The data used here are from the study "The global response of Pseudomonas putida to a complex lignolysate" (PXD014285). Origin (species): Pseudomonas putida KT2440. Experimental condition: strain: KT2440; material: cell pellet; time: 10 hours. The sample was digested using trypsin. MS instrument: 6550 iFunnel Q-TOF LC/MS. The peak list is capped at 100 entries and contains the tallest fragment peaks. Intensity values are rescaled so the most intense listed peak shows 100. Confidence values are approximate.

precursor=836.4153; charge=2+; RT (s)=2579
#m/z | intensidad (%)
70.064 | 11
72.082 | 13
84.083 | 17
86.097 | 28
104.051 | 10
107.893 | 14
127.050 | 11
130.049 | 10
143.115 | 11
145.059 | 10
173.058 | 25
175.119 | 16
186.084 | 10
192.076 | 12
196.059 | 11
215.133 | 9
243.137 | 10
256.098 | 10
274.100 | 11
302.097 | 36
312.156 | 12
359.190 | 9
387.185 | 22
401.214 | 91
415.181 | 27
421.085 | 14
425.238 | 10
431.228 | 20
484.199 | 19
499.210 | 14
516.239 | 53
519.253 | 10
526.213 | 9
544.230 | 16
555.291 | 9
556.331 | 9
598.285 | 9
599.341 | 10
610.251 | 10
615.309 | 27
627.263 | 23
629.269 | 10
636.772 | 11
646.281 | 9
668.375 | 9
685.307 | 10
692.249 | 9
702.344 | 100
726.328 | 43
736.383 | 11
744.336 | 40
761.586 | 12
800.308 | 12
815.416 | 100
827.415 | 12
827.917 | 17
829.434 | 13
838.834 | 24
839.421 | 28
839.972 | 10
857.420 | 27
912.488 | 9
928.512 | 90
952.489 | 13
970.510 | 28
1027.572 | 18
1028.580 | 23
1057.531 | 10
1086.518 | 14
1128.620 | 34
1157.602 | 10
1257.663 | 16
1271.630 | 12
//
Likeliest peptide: GDELETVILSVDPER, probability 99%
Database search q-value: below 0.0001; Organism: Pseudomonas putida; Neutral mass: 1670.816 Da
Annotated peaks: 70.06 imm. P, 72.08 imm. V, 86.10 imm. L/I, 145.06 a2, 173.06 b2, 175.12 y1, 274.10 a3, 302.10 b3, 312.16 internal VDP, 387.19 a4, 401.21 y3, 415.18 b4, 499.21 y4-NH3, 516.24 y4, 526.21 b5-H2O, 544.23 b5, 598.29 y5-NH3, 615.31 y5, 627.26 b6-H2O, 685.31 y6-NH3, 702.34 y6, 726.33 b7-H2O, 744.34 b7, 815.42 y7, 827.42 prec-H2O(2+), 827.92 prec-NH3(2+), 839.42 b8-H2O, 857.42 b8, 928.51 y8, 952.49 b9-H2O, 970.51 b9, 1027.57 y9, 1057.53 b10, 1128.62 y10, 1257.66 y11, 1271.63 b12